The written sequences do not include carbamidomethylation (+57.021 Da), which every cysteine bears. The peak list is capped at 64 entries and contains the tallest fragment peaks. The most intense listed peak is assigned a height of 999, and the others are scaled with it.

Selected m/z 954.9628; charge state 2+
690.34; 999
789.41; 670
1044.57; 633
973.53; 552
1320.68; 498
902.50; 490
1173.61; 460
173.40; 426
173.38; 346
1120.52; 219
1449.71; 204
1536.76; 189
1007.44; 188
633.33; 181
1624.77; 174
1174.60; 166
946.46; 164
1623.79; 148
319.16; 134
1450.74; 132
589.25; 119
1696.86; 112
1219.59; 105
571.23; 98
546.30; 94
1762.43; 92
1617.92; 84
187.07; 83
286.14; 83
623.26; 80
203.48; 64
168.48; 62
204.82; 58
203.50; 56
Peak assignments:
y3: 319.16
y5: 546.30
y6: 633.33
y7: 690.34
y8: 789.41
y9: 902.50
y10: 973.53
y11: 1044.57
y12: 1173.61
y13: 1320.68
y14: 1449.71
y15: 1536.76
y16: 1623.79
b2: 187.07
b3: 286.14
b6: 589.25
b10: 1007.44
b11: 1120.52
b12: 1219.59
b6-H2O: 571.23
p-NH3 2+: 946.46
Plausible peptides:
1) GEVSSEFEAALVGSQVGDK, secure, 99%
Modified residues: none; Chemical formula: C81H129N21O32; Calculated monoisotopic mass: 1907.9113 Da; Precursor mass error: -0.1 ppm; Matched intensity: 77%; Bonds covered: 14 of 18; Protein: Trigger factor (tig, A0A0D8FY46); Taxon: Ferrimicrobium acidiphilum; Neutral mass: 1907.911 Da; Order not shown by the fragments: G1-E2, Q15-V16, G17-K19

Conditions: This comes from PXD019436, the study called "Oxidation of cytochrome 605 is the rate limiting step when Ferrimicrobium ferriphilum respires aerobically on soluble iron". The sample comes from Ferrimicrobium acidiphilum DSM 19497. Sample conditions: run type: fraction series; strain: DSM 19497; material: cells; fraction: basic reverse phase fraction 06. Proteins were proteolysed with trypsin. Fragmentation by HCD; spectra measured on Orbitrap Fusion.